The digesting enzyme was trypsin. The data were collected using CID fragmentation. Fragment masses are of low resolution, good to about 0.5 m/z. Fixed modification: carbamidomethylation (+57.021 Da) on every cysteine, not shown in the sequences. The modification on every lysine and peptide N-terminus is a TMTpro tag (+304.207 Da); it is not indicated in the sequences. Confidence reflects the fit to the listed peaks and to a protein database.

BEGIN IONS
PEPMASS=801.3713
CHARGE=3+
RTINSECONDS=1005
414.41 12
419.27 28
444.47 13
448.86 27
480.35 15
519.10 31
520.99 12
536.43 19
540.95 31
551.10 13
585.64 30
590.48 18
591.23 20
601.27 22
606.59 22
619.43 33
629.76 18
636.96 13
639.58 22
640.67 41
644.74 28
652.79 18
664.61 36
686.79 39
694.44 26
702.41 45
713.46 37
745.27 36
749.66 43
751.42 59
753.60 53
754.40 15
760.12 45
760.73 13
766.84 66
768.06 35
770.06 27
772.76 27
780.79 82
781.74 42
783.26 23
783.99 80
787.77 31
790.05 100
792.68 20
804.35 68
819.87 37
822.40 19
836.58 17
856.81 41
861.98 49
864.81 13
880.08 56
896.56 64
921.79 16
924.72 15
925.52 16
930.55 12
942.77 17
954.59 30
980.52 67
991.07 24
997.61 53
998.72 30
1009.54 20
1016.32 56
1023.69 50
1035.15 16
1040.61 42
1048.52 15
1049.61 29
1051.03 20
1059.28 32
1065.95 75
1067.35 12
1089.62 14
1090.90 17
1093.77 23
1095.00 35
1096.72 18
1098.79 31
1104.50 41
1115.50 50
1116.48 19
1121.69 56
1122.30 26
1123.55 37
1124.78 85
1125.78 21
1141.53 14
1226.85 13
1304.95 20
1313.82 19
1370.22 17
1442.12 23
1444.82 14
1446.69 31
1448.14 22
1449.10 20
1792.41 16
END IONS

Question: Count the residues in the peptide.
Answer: Number of residues: 19.

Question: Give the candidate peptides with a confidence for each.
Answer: YGDGGSTFQSTTGHCVHMR
Est. probability: 0.99
Also possible: none found

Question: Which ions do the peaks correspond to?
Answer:
448.86,y7^2
652.79,b10^2
702.41,y5
822.40,y6-NH3
896.56,y7
942.77,b7
980.52,b16^2
997.61,y8
998.72,y8 M+1
1089.62,b8
1098.79,y9
1313.82,y11

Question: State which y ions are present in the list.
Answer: y5, y7, y8, y9 and y11.

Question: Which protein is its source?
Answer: Heterogeneous nuclear ribonucleoprotein H (HNRNPH1, P31943), residues 276 to 294.

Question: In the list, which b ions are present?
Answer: b7, b8, b10 and b16.